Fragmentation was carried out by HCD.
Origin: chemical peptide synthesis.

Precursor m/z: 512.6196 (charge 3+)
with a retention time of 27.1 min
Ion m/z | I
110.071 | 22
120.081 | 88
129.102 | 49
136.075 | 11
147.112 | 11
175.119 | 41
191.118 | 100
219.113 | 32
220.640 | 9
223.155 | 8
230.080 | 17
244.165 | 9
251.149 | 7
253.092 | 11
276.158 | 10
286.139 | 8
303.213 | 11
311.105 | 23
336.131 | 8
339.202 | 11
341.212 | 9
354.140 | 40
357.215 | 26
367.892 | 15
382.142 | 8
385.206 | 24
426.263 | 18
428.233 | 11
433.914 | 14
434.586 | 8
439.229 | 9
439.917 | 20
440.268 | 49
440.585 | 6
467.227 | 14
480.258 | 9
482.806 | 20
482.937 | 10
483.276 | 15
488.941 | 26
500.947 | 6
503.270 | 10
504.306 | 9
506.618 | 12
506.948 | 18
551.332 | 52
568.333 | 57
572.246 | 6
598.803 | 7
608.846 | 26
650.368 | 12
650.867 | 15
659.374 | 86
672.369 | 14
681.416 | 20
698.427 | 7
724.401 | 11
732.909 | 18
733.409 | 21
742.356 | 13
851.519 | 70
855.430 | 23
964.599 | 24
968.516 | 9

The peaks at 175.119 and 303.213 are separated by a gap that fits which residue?
The gap is 128.094, which matches lysine (K), residue mass 128.095.

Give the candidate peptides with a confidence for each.
1. AFTDHIGLIQHKR (99%)

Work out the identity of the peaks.
y1 +R = 175.119; y2 +K = 303.213; y3 +H = 440.268; y3^2+ = 220.640; y4 +Q = 568.333; y5 +I = 681.416; y5^2+ = 341.212; y7 +GL = 851.519; y7^2+ = 426.263; y8 +I = 964.599; y8^2+ = 482.806; y9^2+ +H = 551.332; y10^2+ +D = 608.846; y11^2+ +T = 659.374; y11^3+ = 439.917; y12^2+ +F = 732.909; y12^3+ = 488.941; b2 +AF = 219.113; b5 +TDH = 572.246; b7 +IG = 742.356; b8 +L = 855.430; b9 +I = 968.516; y4-17^2+ = 276.158; y11-18^2+ = 650.368; y11-17^2+ = 650.867; y12-17^2+ = 724.401; b12-18^2+ = 672.369; a2 = 191.118; parent-18^3+ = 506.618; parent-17^3+ = 506.948; int. HI-28 = 223.155; int. HI = 251.149; int. DH = 253.092; int. TDH-18 = 336.131; int. TDH = 354.140; int. TDHI = 467.227; H immonium = 110.071; F immonium = 120.081; y12^2+ 13C = 733.409